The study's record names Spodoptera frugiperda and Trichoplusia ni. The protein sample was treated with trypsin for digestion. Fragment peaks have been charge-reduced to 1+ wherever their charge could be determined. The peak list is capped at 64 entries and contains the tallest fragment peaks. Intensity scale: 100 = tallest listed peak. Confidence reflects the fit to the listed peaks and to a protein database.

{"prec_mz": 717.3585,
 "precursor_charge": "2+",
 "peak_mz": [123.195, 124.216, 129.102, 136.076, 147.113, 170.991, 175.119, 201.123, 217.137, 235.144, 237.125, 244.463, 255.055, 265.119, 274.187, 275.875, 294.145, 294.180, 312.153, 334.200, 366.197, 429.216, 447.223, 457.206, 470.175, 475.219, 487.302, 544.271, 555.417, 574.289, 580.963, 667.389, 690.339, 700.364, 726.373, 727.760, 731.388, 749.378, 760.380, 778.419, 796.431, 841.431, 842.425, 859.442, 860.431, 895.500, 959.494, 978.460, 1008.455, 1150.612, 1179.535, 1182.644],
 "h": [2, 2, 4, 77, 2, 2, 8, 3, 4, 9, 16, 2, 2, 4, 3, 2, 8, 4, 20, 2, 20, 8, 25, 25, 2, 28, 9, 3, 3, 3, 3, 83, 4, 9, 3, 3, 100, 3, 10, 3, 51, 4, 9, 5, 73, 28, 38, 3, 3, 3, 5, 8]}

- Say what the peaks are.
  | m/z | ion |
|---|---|
| 175.119 | y1 +R |
| 274.187 | y2 +V |
| 487.302 | y5 +GGV |
| 731.388 | y7 +PM[+15.9949] |
| 366.197 | y7 2+ |
| 860.431 | y8 +E |
| 959.494 | y9 +V |
| 312.153 | b3 +[-17.0265]-QVT |
| 475.219 | b4 +Y |
| 574.289 | b5 +V |
| 667.389 | y7-CH4SO |
| 334.200 | y7-CH4SO 2+ |
| 796.431 | y8-CH4SO |
| 842.425 | y8-H2O |
| 895.500 | y9-CH4SO |
| 294.145 | b3-H2O |
| 457.206 | b4-H2O |
| 447.223 | a4 |
| 201.123 | int VT |
| 237.125 | int TY-CO |
| 265.119 | int TY |
| 136.076 | Y immonium |

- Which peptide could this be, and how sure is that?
  [-17.0265]-QVTYVEPM[+15.9949]GGVVR, probability 99%

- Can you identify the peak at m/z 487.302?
  m/z 487.302, ion y5, the last 5 residues (GGVVR), charge 1+.

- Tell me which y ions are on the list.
  y1, y2, y5, y7, y8 and y9.

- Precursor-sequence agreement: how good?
  A theoretical m/z of 717.3583 puts the error at +0.3 ppm.

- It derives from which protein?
  WD repeat-containing protein 43 (LOC113505087, A0A7E5WTB8, Trichoplusia ni), residues 406 to 418.